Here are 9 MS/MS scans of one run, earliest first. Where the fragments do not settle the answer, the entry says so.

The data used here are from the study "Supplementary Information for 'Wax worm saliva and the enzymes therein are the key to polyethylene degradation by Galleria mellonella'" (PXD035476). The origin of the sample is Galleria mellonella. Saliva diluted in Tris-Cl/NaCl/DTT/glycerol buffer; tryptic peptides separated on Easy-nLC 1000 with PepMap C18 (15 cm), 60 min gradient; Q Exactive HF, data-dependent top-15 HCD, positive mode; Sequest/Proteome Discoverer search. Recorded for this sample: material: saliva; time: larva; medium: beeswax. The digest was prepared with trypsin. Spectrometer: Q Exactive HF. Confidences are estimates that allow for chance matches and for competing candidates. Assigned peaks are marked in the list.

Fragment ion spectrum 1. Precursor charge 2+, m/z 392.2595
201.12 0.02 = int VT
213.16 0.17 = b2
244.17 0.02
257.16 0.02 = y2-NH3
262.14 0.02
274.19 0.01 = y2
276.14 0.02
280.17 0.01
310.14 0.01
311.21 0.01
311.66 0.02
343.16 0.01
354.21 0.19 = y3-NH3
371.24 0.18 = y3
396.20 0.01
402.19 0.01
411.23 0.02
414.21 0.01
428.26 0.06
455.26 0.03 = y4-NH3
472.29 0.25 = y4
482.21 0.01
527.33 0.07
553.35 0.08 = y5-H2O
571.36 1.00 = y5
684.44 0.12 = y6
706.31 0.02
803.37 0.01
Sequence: VIVTPVR - very strong, 99%
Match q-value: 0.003; Termini: one end was not made by the enzyme

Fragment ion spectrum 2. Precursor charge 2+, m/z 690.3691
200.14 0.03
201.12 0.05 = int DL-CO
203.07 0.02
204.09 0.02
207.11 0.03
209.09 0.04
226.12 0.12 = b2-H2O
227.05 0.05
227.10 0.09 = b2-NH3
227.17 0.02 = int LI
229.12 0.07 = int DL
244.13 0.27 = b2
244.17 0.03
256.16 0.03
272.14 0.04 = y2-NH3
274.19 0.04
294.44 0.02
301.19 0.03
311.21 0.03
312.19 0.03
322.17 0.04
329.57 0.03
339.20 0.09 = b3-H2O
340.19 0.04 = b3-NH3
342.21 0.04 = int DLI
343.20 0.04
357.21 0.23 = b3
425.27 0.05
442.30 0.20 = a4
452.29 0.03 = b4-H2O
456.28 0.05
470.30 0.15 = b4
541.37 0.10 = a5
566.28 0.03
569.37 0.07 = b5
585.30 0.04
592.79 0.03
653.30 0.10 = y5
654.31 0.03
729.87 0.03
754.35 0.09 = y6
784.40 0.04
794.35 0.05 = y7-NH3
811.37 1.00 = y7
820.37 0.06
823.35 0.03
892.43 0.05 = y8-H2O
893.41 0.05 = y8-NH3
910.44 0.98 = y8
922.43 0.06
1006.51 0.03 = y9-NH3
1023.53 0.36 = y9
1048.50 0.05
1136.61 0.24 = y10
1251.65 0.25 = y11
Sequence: KDLIVGTSYNNR - very strong, 99%
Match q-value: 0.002; Termini: one end was not made by the enzyme

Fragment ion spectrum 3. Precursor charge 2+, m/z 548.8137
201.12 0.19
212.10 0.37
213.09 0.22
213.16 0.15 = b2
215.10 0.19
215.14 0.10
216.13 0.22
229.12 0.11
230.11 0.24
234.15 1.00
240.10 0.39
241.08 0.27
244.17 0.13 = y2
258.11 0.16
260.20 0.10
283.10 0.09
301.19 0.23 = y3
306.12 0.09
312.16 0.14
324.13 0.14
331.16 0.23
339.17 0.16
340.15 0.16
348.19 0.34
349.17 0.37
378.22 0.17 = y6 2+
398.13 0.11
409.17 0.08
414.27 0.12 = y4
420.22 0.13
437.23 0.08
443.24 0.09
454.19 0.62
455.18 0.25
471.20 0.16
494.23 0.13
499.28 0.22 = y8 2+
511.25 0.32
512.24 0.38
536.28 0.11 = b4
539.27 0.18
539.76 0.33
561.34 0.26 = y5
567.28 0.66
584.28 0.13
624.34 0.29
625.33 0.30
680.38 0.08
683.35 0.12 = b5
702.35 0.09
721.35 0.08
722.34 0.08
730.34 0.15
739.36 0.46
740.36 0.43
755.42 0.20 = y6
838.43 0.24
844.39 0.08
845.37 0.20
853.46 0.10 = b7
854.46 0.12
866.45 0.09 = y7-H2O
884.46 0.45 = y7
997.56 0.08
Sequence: VIEH(+57.02)FLGPK - moderate, 75% / another sequence or form - very weak, 25%

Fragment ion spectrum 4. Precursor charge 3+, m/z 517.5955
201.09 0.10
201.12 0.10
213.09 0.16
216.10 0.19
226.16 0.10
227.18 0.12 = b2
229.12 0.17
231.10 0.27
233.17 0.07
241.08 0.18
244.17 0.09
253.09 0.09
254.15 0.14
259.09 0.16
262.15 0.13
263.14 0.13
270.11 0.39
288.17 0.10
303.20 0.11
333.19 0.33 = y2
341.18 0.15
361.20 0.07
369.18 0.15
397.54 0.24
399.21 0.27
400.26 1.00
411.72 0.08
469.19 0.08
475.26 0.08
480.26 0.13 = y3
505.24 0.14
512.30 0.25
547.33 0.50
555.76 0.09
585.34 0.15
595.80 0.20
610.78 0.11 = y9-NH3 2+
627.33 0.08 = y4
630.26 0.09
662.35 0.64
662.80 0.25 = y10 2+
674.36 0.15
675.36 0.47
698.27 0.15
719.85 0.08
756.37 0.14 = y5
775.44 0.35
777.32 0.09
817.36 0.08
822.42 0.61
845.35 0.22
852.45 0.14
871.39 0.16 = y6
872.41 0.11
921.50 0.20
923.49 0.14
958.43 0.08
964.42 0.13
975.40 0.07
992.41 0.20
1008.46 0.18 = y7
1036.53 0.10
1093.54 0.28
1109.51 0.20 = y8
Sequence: IISQTHDEFFWK - very strong, 99%
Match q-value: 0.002; Termini: one end was not made by the enzyme

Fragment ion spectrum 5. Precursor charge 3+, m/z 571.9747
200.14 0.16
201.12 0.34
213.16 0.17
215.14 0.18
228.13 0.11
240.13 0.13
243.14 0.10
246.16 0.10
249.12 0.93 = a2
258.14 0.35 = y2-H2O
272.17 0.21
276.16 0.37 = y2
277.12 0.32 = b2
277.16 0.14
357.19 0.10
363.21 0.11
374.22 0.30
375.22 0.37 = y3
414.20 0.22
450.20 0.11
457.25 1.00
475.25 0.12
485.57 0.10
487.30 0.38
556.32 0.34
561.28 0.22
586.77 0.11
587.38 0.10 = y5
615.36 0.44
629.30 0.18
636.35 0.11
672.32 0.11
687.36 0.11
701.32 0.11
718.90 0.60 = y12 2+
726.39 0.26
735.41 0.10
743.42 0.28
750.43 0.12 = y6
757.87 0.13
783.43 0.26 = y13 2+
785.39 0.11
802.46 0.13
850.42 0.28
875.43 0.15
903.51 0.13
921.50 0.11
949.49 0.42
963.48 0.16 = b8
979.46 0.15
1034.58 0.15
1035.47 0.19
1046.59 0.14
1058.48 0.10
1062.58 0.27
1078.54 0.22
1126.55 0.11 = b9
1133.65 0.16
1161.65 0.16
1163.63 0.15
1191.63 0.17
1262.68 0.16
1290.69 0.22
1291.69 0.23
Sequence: FEANRPFTYVIVEK isolated at M+1 - moderate, 80% / another sequence or form - very weak, 20%

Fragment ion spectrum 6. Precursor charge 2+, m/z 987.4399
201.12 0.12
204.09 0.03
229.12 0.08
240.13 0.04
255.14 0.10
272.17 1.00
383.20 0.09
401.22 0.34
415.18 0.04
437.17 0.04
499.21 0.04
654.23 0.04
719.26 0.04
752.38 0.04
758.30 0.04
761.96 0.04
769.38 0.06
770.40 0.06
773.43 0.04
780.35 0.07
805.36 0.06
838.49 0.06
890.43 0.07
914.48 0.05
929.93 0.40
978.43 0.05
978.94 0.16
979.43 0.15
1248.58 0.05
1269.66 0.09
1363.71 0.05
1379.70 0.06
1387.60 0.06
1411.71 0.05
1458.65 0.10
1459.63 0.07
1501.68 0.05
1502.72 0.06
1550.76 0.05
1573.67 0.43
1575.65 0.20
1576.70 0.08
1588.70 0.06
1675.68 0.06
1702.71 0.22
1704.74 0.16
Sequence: no reliable match

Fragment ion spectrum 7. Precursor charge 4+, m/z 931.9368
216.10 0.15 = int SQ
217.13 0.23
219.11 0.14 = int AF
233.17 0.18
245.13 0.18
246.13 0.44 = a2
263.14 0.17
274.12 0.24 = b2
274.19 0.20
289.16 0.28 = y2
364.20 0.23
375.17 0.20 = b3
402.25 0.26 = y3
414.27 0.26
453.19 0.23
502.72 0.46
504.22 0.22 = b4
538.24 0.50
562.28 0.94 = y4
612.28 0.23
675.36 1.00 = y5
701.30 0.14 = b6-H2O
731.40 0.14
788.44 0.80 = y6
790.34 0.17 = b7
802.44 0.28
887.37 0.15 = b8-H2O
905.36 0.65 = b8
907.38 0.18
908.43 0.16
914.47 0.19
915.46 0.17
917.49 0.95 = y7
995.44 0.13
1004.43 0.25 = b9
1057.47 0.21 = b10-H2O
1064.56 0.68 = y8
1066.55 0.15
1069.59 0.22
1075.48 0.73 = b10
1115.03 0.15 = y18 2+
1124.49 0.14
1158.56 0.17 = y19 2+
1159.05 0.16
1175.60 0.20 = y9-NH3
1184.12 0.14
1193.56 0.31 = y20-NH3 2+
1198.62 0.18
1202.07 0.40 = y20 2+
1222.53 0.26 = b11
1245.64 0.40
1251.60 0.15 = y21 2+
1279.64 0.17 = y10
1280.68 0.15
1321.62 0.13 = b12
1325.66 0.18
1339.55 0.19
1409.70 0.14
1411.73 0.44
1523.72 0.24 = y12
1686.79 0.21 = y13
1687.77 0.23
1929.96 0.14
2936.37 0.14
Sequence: C(+57.02)LTESQADVAFVSSADLDKYDESQFELLC(+57.02)LNR isolated at M+1 - very strong, 99%
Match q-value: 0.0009

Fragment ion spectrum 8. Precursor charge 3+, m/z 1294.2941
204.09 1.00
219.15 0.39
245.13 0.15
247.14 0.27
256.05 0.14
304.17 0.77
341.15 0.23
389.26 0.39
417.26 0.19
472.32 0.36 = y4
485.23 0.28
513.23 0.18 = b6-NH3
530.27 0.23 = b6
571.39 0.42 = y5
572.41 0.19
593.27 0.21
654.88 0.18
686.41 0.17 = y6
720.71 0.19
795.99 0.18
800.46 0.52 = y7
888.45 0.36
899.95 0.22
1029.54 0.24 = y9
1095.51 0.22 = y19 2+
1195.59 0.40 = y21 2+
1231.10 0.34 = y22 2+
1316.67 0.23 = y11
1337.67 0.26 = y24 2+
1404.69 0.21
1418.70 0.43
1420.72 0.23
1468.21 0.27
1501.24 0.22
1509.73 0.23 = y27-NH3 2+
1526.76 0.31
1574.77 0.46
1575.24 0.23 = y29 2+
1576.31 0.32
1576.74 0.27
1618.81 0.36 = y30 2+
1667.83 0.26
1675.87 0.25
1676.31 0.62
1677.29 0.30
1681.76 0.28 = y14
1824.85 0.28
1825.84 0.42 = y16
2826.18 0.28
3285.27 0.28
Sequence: VGSTNANSGGVVYNVASIINHGSYN(+0.98)SWTNDNDVAILR isolated at M+1 - weak, 50% / VGSTNAN(+0.98)SGGVVYNVASIINHGSYN(+0.98)SWTNDNDVAILR - very weak, 20% / VGSTNAN(+0.98)SGGVVYNVASIIN(+0.98)HGSYNSWTNDNDVAILR - very weak, 5% / another sequence or form - very weak, 25%

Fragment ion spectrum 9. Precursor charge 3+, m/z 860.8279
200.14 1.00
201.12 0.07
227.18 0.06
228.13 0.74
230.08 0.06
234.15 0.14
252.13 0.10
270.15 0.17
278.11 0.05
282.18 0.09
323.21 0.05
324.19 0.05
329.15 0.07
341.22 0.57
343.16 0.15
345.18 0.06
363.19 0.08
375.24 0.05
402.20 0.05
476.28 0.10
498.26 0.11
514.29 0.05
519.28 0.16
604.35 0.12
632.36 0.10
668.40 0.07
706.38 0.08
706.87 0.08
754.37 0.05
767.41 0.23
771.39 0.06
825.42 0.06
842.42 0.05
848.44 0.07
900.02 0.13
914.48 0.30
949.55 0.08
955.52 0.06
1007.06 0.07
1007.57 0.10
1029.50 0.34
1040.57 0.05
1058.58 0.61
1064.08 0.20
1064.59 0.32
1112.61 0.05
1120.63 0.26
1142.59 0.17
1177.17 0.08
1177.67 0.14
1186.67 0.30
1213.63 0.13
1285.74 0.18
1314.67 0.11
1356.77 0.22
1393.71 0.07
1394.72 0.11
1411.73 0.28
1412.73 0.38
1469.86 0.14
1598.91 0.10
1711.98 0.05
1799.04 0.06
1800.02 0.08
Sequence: none found